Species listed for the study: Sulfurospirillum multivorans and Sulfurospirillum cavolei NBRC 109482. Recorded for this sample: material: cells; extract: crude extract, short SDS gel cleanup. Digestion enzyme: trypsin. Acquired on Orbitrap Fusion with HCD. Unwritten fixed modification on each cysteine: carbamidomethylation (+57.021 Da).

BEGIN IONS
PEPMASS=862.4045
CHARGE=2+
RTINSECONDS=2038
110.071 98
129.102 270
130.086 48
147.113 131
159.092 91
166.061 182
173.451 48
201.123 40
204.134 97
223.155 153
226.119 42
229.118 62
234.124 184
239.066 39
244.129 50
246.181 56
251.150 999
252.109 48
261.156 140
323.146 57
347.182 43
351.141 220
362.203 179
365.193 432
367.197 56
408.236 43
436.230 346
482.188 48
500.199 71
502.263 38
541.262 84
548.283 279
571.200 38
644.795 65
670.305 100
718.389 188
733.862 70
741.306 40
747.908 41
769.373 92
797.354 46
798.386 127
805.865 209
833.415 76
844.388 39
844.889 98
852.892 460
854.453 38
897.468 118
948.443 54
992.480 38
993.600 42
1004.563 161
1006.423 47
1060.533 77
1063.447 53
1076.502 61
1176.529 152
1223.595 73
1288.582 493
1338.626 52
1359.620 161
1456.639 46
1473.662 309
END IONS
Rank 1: LHNAPDQDN(deam)GIWTNK
Probability: 99%
Modified residues: deamidation on N9; Monoisotopic mass: 1722.7962 Da; Mass error: -1.0 ppm; Bonds covered: 13 of 14; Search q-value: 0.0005; Source protein: DUF3373 domain-containing protein (SMUL_3260, A0AA86ARK4); Location: 83-97; Taxon: Sulfurospirillum multivorans; Order not shown by the fragments: P5-D6
Assignments:
- 110.071: immonium H
- 129.102: y1-H2O
- 130.086: y1-NH3
- 147.113: y1
- 159.092: immonium W
- 223.155: a2
- 244.129: y2-NH3
- 251.150: b2
- 252.109: internal HN
- 261.156: y2
- 323.146: internal HNA
- 347.182: b3-H2O
- 362.203: y3
- 365.193: b3
- 408.236: a4
- 436.230: b4
- 548.283: y4
- 571.200: internal PDQDN(deam)
- 644.795: y11^2
- 718.389: y6
- 797.354: y14-NH3^2
- 805.865: y14^2
- 833.415: y7
- 948.443: y8
- 1006.423: b9
- 1063.447: b10
- 1076.502: y9
- 1176.529: b11
- 1288.582: y11
- 1359.620: y12
- 1456.639: y13-NH3
- 1473.662: y13